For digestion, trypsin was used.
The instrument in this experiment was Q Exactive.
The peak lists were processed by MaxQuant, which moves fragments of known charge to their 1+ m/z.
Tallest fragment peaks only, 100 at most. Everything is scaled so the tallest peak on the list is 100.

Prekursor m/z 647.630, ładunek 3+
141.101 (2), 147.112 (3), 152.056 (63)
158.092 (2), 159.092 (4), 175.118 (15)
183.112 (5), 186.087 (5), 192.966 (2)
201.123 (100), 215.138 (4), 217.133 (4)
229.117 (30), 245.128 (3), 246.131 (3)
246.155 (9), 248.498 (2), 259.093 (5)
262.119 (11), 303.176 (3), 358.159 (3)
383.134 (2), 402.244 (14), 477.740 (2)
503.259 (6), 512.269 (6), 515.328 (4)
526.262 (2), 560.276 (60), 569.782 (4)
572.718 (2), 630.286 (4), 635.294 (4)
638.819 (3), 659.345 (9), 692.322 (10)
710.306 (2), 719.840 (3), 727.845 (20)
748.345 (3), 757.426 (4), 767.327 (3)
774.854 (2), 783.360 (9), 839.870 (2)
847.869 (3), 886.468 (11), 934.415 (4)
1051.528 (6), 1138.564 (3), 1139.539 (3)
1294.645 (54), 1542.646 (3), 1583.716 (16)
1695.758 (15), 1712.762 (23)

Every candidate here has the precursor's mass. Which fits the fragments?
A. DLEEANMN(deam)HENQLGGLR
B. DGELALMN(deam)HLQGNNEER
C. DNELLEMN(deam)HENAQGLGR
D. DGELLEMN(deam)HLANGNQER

Choose A, DLEEANMN(deam)HENQLGGLR. Series b and y, matched ions: 15 for A, 1 for B, 2 for C and 1 for D.

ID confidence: 0.99
Explained peaks:
201.12 a2
229.12 b2
1712.76 y15
727.85 y13++
1583.72 y14
175.12 y1
402.24 y4
886.47 y8
692.32 y12++
783.36 y14-H2O++
512.27 y9++
503.26 y9-H2O++
186.09 internal AN
259.09 internal EE
757.43 y7
635.29 y11++
515.33 y5
569.78 y10++
1138.56 y10
847.87 y15-H2O++
358.16 b3
158.09 y1-NH3